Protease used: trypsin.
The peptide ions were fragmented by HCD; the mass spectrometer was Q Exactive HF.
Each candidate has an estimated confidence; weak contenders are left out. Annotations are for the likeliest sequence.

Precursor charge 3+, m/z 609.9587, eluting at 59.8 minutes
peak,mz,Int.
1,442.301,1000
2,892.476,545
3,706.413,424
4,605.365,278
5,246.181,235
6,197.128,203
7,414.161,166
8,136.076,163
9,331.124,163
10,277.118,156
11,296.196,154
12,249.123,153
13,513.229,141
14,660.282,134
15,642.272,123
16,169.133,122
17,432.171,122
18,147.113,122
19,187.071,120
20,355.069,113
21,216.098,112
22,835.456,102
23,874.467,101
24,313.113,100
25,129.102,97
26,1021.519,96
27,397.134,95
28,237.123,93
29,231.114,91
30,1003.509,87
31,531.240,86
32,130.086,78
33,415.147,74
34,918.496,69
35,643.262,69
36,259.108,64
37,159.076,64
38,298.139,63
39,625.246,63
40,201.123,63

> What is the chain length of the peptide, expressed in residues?
Residue count: 16.

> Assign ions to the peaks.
[(147.113, "y1+"), (246.181, "y2+"), (442.301, "y4+"), (605.365, "y5+"), (706.413, "y6+"), (835.456, "y7+"), (892.476, "y8+"), (1021.519, "y9+"), (216.098, "b2+"), (331.124, "b3+"), (432.171, "b4+"), (531.240, "b5+"), (660.282, "b6+"), (129.102, "y1-H2O+"), (130.086, "y1-NH3+"), (874.467, "y8-H2O+"), (1003.509, "y9-H2O+"), (313.113, "b3-H2O+"), (414.161, "b4-H2O+"), (415.147, "b4-NH3+"), (513.229, "b5-H2O+"), (642.272, "b6-H2O+"), (643.262, "b6-NH3+"), (159.076, "int. EG-CO"), (169.133, "int. PV-CO"), (187.071, "int. EG"), (197.128, "int. PV"), (201.123, "int. TV"), (249.123, "int. EF-CO"), (259.108, "int. EF-H2O"), (277.118, "int. EF"), (296.196, "int. PVV"), (136.076, "Imm-Y")]

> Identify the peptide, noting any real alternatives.
  TNDTVEFEGETYPVVK 99%